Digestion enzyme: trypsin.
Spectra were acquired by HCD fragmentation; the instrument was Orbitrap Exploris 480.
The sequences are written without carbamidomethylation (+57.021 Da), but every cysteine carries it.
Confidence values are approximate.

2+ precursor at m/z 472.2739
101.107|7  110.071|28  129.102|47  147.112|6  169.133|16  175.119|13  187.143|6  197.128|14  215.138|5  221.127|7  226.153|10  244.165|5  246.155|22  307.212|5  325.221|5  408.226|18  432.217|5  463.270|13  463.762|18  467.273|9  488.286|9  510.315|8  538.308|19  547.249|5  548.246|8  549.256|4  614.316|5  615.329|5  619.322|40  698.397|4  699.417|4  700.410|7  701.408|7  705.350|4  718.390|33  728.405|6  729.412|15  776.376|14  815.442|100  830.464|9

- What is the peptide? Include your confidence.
  KPVMIEAR
Certainty: 0.99

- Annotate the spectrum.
  y1 at 175.119, y2 at 246.155, y4 at 488.286, y5 at 619.322, y6 at 718.390, y7 at 815.442, y7 2+ at 408.226, b2 at 226.153, b3 at 325.221, b6 at 698.397, b3-H2O at 307.212, a1 at 101.107, p-H2O 2+ at 463.270, p-NH3 2+ at 463.762, int PV-CO at 169.133, int PV at 197.128

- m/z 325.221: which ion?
  Peak at m/z 325.221, assigned b3: the first 3 residues (KPV), charge 1+.

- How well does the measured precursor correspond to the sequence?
  Theory gives m/z 472.2733; the error is then +1.2 ppm.

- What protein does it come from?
  Cobalamin biosynthesis protein (cobW, Q1MFF3, Rhizobium johnstonii), residues 207 to 214 (shared; other genes: 8).

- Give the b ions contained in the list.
  b2, b3 and b6.